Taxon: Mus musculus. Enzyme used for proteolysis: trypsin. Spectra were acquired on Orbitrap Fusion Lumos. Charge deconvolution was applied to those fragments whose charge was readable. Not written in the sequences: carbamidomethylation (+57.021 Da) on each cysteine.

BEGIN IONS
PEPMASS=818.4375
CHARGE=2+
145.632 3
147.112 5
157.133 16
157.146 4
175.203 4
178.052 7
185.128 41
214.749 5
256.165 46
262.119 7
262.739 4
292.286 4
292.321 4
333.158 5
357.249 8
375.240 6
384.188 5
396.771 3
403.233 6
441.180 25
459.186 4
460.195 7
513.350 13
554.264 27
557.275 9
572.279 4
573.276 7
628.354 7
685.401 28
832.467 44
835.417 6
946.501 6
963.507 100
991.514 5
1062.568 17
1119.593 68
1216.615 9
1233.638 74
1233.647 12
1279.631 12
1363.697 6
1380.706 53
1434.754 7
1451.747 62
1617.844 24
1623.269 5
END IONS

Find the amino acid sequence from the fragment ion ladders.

The precursor at m/z 818.4375 with charge 2+ has a neutral mass of 1634.860 Da.

Here is the y series, read from the C-terminus and starting from water plus a proton (19.018):
y1 147.112: +128.094 = K
y3 357.249: +210.137 = possibly L/I + P (order not shown)
y4 513.350: +156.101 = R
y6 685.401: +172.051 = possibly D + G (order not shown)
y7 832.467: +147.066 = F
y8 963.507: +131.040 = M
y9 1062.568: +99.061 = V
y10 1119.593: +57.025 = G
y11 1233.638: +114.045 = N
y12 1380.706: +147.068 = F
y13 1451.747: +71.041 = A
From the last y ion to the intact peptide (MH+): 184.12 = possibly A + L/I (order not shown)

In the b series, reading runs from the N-terminus and begins at a proton (1.007):
b2 185.128: +184.121 = possibly A + L/I (order not shown)
b3 256.165: +71.037 = A
b4 403.233: +147.068 = F
b(n) 1279.631: +876.398 = an unassigned stretch
The whole peptide (MH+ - H2O) lies 338.23 above the last b ion, matching an unassigned stretch

Reading, N- to C-terminus: [gap 184.121]AFNGVMF[gap 172.051]R[gap 210.137]K (unresolved stretches are given as masses).

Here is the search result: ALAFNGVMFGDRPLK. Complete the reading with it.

Gap 184.121 -> AL (184.121)
Gap 172.051 -> GD (172.048)
Gap 210.137 -> PL (210.137)
Peptide mass: 1634.860 Da (calculated).

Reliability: almost certain
What each peak is: {"y1": 147.112, "a2": 157.133, "b2": 185.128, "b3": 256.165, "FN internal": 262.119, "AFN internal": 333.158, "y3": 357.249, "a4": 375.240, "b4": 403.233, "y4": 513.350, "b6-17": 557.275, "y6": 685.401, "y7": 832.467, "y8": 963.507, "y9": 1062.568, "y10": 1119.593, "y11-17": 1216.615, "y11": 1233.638, "b12": 1279.631, "y12": 1380.706, "y13": 1451.747}